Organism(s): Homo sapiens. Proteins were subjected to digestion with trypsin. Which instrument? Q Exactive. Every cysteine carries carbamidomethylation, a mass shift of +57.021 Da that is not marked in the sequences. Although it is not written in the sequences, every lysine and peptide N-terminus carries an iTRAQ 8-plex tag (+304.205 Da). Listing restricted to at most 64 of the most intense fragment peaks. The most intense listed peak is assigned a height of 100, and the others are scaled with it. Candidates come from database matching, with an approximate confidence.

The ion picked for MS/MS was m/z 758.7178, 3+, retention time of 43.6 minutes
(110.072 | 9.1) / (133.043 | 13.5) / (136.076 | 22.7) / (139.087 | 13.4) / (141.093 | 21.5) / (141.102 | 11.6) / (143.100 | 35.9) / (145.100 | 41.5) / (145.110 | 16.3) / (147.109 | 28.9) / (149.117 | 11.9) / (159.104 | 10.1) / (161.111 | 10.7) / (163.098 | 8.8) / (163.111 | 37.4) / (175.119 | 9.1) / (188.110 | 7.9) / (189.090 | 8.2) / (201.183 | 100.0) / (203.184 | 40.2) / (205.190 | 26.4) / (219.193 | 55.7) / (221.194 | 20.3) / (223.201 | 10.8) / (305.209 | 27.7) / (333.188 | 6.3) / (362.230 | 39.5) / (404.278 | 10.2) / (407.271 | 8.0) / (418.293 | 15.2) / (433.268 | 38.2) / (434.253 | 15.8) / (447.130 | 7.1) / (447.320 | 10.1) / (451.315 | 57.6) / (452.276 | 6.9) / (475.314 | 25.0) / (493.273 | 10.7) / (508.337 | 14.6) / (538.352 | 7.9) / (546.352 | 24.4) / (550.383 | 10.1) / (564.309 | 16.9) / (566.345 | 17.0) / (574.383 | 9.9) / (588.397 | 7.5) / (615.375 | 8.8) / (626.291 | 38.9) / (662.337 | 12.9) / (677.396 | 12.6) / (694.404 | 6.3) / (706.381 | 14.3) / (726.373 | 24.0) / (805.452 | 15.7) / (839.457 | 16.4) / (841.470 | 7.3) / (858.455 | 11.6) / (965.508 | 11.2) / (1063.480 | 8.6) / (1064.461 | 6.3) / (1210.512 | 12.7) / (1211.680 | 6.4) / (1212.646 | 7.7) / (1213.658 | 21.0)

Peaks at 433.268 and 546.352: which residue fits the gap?
Gap: 113.084 | Match: leucine or isoleucine (L/I) | Residue mass: 113.084

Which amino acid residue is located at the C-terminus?
Lysine, i.e. K.

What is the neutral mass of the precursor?
A neutral mass of 2273.132 Da follows from (m/z − 1.00728) × 3.

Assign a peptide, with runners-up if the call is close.
QICVCDNGAILCDK [99%]

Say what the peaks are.
451.315: y1 +K
566.345: y2 +D
726.373: y3 +C
839.457: y4 +L
433.268: b1 +Q
546.352: b2 +I
706.381: b3 +C
805.452: b4 +V
1063.480: b6-NH3
133.043: C(cam) immonium
305.209: whole tag

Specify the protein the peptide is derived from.
Collagen alpha-2(V) chain (COL5A2, P05997), residues 60 to 73.

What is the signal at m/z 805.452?
The peak at m/z 805.452 belongs to b4, i.e. the first 4 residues (QICV), charge 1+.

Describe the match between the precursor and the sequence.
Calc. m/z 758.7215, error -4.9 ppm.

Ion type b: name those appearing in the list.
b1, b2, b3 and b4.